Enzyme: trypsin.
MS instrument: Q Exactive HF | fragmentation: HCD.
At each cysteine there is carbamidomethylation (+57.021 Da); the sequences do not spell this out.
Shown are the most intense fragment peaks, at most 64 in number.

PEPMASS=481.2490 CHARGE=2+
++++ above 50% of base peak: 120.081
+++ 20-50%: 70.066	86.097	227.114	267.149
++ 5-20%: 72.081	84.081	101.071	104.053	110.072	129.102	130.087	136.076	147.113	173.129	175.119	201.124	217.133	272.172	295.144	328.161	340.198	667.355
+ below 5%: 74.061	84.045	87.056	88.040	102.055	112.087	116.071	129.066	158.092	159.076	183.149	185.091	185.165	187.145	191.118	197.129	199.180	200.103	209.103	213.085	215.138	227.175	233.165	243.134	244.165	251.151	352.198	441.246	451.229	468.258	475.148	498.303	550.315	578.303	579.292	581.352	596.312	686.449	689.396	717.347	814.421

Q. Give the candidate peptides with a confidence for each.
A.
1. FFAQQLHA | secure

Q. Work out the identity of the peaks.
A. Q-17 immonium 84.045; L/I immonium 86.097; Q immonium 101.071; H immonium 110.072; F immonium 120.081; int. AQ 200.103; y2-18 209.103; y2 227.114; int. LH 251.151; a2 267.149; b2 295.144; int. AQQ 328.161; y3 340.198; int. AQQL 441.246; y4-17 451.229; y4 468.258; y5-17 579.292; y5 596.312; y6 667.355; y7 814.421

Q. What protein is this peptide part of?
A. Annexin (nex-1, G5EEA8, Caenorhabditis elegans), residues 248 to 255.

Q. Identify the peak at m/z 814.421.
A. The ion y7 accounts for m/z 814.421: the last 7 residues (FAQQLHA), charge 1+.

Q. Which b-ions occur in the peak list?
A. b2.

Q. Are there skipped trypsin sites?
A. None.